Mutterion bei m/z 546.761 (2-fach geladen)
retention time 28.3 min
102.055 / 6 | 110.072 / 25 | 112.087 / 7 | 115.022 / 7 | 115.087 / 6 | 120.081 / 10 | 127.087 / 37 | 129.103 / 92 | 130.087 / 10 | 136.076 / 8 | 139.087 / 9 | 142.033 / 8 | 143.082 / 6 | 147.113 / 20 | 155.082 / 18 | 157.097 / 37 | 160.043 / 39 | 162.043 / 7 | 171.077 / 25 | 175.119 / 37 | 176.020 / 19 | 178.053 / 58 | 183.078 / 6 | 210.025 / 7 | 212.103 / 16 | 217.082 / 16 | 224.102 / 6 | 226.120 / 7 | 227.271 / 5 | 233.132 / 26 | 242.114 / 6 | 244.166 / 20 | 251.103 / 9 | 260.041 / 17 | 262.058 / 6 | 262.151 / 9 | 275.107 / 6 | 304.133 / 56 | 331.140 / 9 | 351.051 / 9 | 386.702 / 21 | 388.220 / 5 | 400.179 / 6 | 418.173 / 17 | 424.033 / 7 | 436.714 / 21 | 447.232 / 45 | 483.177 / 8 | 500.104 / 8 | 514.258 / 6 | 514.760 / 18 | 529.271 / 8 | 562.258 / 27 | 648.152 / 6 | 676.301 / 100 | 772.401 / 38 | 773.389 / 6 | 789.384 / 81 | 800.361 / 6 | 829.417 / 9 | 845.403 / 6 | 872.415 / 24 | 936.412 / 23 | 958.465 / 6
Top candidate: GVM(+15.99)LNDGQSR
Assignment confidence: almost certain
PTMs: oxidation on M3
Share of listed intensity explained: 44%
Protein: Alcohol dehydrogenase (RchiOBHm_Chr6g0277321, A0A2P6PSG7)
Identified fragments:
* 112.087 = immonium R-NH3
* 129.103 = a2
* 139.087 = b2-H2O
* 157.097 = b2
* 175.119 = y1
* 262.151 = y2
* 304.133 = b3
* 447.232 = y4
* 514.760 = prec-CH4SO++
* 562.258 = y5
* 676.301 = y6
* 789.384 = y7
* 936.412 = y8

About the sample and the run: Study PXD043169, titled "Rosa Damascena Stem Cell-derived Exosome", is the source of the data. Sample source (organism): Rosa x damascena. The digesting enzyme was trypsin. MS used: Q Exactive.